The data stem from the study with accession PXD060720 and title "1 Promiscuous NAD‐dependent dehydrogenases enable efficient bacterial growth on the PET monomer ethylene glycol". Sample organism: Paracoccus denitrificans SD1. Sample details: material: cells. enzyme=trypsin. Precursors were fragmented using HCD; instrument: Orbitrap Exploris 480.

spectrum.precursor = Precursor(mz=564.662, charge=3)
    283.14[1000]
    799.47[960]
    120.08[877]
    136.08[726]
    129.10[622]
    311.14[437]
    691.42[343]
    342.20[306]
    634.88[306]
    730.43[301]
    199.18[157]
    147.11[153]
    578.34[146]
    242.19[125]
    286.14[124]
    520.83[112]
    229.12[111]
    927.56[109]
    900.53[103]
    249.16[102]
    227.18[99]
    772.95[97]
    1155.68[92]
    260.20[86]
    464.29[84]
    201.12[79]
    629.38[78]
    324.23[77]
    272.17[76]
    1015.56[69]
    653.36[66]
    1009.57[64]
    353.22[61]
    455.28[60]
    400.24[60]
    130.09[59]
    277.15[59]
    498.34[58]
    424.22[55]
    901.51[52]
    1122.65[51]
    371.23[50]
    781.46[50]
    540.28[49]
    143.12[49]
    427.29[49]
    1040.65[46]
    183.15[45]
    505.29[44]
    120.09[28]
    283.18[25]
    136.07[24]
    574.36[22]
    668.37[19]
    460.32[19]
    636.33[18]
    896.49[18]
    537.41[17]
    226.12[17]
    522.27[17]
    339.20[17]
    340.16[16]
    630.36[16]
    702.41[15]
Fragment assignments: y1 +K at 147.11, y2 +I at 260.20, y4 +SL at 460.32, y5 +N at 574.36, y6 +Q at 702.41, y7 +P at 799.47, y7++ at 400.24, y8 +K at 927.56, y8++ at 464.29, y9 +L at 1040.65, y9++ at 520.83, y10 +D at 1155.68, y10++ at 578.34, y11++ +L at 634.88, y12++ +I at 691.42, y13++ +Y at 772.95, b2 +FY at 311.14, b3 +I at 424.22, y1-H2O at 129.10, y1-NH3 at 130.09, y2-H2O at 242.19, y7-H2O at 781.46, y8-H2O++ at 455.28, a2 at 283.14, int. IL-CO at 199.18, int. SL at 201.12, int. PQ at 226.12, int. IL at 227.18, int. LD at 229.12, int. YI-CO at 249.16, int. YI at 277.15, int. PQN at 340.16, int. ILD at 342.20, int. PQNSL at 540.28, int. PQNSLI at 653.36, immonium F at 120.08, immonium Y at 136.08
Top candidate: FYILDLKPQNSLIK 99%
Explained intensity: 83%; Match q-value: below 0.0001; Protein's organism: Paracoccus denitrificans